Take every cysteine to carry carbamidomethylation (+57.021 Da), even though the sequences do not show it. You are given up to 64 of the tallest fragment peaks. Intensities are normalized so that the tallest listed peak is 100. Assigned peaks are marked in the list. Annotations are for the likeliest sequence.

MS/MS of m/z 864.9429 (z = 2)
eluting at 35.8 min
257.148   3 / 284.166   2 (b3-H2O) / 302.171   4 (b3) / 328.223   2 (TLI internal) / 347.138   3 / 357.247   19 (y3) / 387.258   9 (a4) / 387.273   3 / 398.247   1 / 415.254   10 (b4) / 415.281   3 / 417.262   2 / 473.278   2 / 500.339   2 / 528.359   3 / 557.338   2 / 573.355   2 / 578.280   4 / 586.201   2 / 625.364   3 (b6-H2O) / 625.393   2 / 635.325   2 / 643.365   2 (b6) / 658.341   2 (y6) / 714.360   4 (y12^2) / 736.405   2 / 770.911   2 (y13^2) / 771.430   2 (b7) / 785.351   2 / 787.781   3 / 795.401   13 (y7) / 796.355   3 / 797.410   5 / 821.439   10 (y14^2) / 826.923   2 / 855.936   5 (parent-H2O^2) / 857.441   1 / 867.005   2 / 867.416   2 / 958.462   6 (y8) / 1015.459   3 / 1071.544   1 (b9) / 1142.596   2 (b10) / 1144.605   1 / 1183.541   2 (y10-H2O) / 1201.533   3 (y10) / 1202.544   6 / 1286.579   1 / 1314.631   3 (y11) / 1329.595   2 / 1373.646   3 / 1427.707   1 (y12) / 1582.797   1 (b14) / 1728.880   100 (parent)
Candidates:
1. STLILDQYHADDPLK, 99%
Modified residues: none
Monoisotopic mass: 1727.8730 Da
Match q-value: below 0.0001
Measured neutral mass: 1727.871 Da

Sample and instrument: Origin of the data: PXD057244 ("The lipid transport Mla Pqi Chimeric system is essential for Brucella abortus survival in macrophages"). The analysed material came from Brucella abortus. Recorded for this sample: material: cell lysate; extract: Strep-tag affinity pull-down of MpcA (MagStrep XT beads). The protease used was trypsin. Tandem mass spectra were obtained on timsTOF Pro.